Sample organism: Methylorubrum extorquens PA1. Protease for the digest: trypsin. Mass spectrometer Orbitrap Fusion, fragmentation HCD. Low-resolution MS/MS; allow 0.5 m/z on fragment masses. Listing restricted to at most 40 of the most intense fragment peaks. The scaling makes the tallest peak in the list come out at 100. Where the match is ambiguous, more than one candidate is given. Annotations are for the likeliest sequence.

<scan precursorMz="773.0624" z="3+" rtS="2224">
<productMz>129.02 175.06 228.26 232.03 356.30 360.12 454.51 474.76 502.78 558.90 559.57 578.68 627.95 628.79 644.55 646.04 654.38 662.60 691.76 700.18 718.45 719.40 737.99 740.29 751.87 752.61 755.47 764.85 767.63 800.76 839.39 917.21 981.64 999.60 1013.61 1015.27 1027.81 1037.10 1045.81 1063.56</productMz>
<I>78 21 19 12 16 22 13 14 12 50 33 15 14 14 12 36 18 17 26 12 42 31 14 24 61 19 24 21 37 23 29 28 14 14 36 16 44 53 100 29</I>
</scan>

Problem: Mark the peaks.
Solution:
  175.06 y1
  228.26 b2
  356.30 b3
  578.68 b10^2
  627.95 b11^2
  646.04 y11^2
  718.45 y6
  737.99 y13^2
  740.29 y19^3
  800.76 b14^2
  917.21 y16^2
  981.64 y17^2
  999.60 a9
  1027.81 b9
  1045.81 y18^2
  1063.56 y9

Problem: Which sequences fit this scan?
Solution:
1. VKQETQEIAKVESEPM(ox)LEGR	confident, 99%